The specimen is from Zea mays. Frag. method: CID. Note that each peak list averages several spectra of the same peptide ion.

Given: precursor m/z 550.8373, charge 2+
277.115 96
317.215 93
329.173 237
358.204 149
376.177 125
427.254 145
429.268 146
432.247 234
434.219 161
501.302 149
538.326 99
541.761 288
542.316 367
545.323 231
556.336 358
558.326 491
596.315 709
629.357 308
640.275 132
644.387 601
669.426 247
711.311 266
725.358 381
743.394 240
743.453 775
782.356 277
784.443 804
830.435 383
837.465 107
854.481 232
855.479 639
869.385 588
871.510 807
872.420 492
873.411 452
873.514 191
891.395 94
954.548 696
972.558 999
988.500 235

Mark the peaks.
* 317.22 = y3 +AVK
* 545.32 = y5 +LD
* 644.39 = y6 +V
* 743.45 = y7 +V
* 871.51 = y8 +Q
* 972.56 = y9 +T
* 358.20 = b3 +KTQ
* 556.34 = b5 +VV
* 669.43 = b6 +L
* 784.44 = b7 +D
* 855.48 = b8 +A
* 954.55 = b9 +V
* 854.48 = y8-NH3
* 427.25 = y8-H2O 2+
* 538.33 = b5-H2O
* 837.47 = b8-H2O
* 542.32 = prec-NH3 2+
* 329.17 = TQV internal

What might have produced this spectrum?
KTQVVLDAVK, 0.99

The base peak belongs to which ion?
The peak at m/z 972.558 comes from y9, that is, the last 9 residues (TQVVLDAVK), charge 1+.

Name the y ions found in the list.
y3, y5, y6, y7, y8 and y9.